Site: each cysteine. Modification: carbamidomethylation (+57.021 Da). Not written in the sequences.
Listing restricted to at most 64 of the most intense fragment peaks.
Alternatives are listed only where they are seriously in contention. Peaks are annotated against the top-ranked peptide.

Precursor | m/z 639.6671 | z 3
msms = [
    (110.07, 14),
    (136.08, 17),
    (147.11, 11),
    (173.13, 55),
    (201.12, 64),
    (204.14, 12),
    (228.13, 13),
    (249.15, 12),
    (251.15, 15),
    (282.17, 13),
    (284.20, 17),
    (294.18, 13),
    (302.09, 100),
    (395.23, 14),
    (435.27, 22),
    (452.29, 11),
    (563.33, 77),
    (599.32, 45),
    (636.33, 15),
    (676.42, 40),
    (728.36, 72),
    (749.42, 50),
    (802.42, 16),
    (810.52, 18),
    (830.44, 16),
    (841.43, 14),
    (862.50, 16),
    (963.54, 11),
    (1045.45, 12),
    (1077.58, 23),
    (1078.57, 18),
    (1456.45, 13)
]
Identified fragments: 147.11: y1+ +K, 294.18: y2+ +F, 395.23: y3+ +T, 599.32: y5+ +GF, 728.36: y6+ +E, 841.43: y7+ +I, 251.15: b2+ +HL, 435.27: b4+ +LA, 563.33: b5+ +Q, 282.17: b5++, 676.42: b6+ +L, 830.44: b8-NH3+, 228.13: internal-LN, 110.07: immonium H
Top hit: HLLAQLNGNDIEGFTFK
Est. probability: 0.99
Mass error: +0.1 ppm | Share of listed intensity explained: 44% | Bonds covered: 10 of 16 | Neutral mass: 1915.979 Da | Residues whose order the peaks leave open: H1-L2, L3-A4, N7-D10, G13-F14

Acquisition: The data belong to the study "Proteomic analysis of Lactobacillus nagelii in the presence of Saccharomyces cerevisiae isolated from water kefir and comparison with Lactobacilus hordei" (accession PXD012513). The sample: organism: Liquorilactobacillus hordei; strain: TMW 1.1822; material: whole culture cells; treatment: none (single culture); time: 10 hour; medium: water kefir medium. enzyme=trypsin. Fragment spectra were generated by HCD and measured on Q Exactive HF.